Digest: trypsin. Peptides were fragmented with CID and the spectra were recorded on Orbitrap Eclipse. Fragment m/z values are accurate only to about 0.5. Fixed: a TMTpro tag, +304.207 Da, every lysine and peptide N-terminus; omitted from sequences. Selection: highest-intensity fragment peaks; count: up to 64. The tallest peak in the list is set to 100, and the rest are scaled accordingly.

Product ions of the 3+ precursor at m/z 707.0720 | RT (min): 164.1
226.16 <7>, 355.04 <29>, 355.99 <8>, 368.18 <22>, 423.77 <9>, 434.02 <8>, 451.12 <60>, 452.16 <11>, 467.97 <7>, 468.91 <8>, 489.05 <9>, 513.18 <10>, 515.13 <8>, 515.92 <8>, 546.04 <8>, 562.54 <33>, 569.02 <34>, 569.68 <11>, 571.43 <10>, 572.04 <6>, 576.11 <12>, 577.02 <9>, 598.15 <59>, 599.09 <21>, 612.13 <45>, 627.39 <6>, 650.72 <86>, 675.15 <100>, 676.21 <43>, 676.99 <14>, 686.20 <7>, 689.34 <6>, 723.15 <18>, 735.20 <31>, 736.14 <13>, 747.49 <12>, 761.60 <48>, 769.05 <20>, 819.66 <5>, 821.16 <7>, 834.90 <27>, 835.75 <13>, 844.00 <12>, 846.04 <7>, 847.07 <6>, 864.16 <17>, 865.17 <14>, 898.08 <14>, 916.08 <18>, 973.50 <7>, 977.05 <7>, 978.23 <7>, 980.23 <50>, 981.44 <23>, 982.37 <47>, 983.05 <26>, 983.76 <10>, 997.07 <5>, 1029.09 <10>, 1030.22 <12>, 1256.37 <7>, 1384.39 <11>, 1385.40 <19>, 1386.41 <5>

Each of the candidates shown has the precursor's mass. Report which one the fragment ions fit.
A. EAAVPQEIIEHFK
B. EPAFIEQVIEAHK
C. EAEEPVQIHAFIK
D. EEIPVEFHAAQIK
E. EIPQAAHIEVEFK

A
Matched b and y ions per candidate: 16 for A, 5 for B, 5 for C, 5 for D and 6 for E.

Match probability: 99%
Ions assigned:
y1²⁺ 226.16
y3²⁺ 368.18
b1 434.02
y1 451.12
y1+i 452.16
y5²⁺ 489.05
y12³⁺ or b8-H2O²⁺ 562.54
b8²⁺ 571.43
b3 576.11
y2 598.15
y2+i 599.09
b4 675.15
b4+i 676.21
y9²⁺ 723.15
y3 735.20
y3+i 736.14
b11²⁺ 761.60
b12²⁺ 834.90
y4 864.16